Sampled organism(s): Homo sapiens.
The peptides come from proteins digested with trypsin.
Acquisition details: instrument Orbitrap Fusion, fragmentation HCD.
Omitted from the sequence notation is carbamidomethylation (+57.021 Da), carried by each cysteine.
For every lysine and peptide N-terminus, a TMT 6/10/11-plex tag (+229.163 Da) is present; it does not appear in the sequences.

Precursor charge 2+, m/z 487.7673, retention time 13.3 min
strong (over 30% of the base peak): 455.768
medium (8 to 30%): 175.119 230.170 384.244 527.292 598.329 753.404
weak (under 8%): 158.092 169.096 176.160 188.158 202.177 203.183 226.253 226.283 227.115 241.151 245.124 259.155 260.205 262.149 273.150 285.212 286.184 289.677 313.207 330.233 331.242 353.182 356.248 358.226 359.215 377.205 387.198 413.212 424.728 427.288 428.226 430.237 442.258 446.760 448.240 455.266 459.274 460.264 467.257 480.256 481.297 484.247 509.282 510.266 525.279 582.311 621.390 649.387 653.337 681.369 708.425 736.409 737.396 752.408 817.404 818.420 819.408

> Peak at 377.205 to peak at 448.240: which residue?
The gap equals 71.035 and corresponds to alanine (A), which has a residue mass of 71.037.

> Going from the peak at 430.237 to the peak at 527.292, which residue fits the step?
A residue mass of 97.053, that of proline (P), matches the observed gap of 97.055.

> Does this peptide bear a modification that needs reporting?
Yes, it carries oxidation on M1.

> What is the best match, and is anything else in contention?
M(ox)APPASR (confident)

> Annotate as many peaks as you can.
y1 at 175.12, y2 at 262.15, y4 at 430.24, y5 at 527.29, y6 at 598.33, b1 at 377.21, b2 at 448.24, y1-17 at 158.09, y2-17 at 245.12, y4-17 at 413.21, y5-18 at 509.28, y5-17 at 510.27, b2-64 at 384.24, b3-64 at 481.30, b5-64 at 649.39, prec-64^2 at 455.77, tag ion at 230.17